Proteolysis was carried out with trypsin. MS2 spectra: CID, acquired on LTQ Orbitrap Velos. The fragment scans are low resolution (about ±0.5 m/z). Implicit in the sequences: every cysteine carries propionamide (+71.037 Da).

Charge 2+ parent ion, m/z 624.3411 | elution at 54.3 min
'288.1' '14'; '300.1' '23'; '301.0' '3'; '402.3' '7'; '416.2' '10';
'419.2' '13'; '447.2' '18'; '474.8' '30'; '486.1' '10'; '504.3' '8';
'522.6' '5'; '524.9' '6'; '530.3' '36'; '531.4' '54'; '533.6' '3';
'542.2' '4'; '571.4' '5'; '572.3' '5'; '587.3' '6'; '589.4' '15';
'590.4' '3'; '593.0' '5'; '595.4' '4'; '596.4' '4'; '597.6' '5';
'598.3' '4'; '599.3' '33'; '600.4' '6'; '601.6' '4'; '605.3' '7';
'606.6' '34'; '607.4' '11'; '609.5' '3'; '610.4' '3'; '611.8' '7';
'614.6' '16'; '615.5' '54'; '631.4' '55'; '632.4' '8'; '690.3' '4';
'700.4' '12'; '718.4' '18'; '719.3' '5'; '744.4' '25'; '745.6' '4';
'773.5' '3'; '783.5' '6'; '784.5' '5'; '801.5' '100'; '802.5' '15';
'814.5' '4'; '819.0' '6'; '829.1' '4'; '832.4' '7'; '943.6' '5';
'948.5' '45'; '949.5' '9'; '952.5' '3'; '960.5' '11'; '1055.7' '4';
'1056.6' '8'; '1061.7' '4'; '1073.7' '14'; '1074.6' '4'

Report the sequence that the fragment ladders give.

The precursor ion (m/z 624.3411, charge 2+) has a neutral mass of 1246.668 Da.

y series, reading in from the C-terminus, initial value water plus a proton (19.018):
y2 288.1: +269.1 = possibly L/I + R
y3 416.2: +128.1 = K/Q
y4 530.3: +114.1 = N
y5 631.4: +101.1 = T
y6 744.4: +113.0 = L/I
y7 801.5: +57.1 = G
y8 948.5: +147.0 = F
y9 1061.7: +113.2 = L/I
Gap from the last y ion to MH+: 186.0 = possibly W, or A + D, or E + G, or S + V

The b series is read from the N-terminus and starts from a proton (1.007):
b? 300.1: +299.1 = possibly L/I + W
b? 447.2: +147.1 = F
b? 504.3: +57.1 = G
b? 718.4: +214.1 = possibly D + V, or L/I + T
b? 832.4: +114.0 = N
b? 960.5: +128.1 = K/Q
b? 1073.7: +113.2 = L/I
Going from the last b ion to the whole peptide (MH+ minus water): 156.0 = R

Reading, N- to C-terminus: {186.0}LFGLTN(K/Q)LR (unresolved stretches are given as masses). L stands for leucine or isoleucine, which have the same mass.

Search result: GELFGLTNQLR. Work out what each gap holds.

The gap of 186.0 is GE, calculated 186.064.
Its calculated mass is 1246.667 Da, and the precursor gives 1246.668.

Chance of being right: 0.99
What each peak is: y2 = 288.1; y3 = 416.2; y4 = 530.3; y5 = 631.4; y6 = 744.4; y7 = 801.5; y8 = 948.5; y8^2 = 474.8; y9 = 1061.7; y9^2 = 531.4; b3 = 300.1; b4 = 447.2; b5 = 504.3; b7 = 718.4; b8 = 832.4; b9 = 960.5; b10 = 1073.7; y7-H2O = 783.5; b6-H2O = 599.3; b7-H2O = 700.4; b8-H2O = 814.5; b10-H2O = 1055.7; b10-NH3 = 1056.6; a4 = 419.2; a6 = 589.4; p-H2O^2 = 615.5; b6-H2O iso1 = 600.4; y5 iso1 = 632.4; b7 iso1 = 719.3; y6 iso1 = 745.6; y7 iso1 = 802.5; y8 iso1 = 949.5; b10 iso1 = 1074.6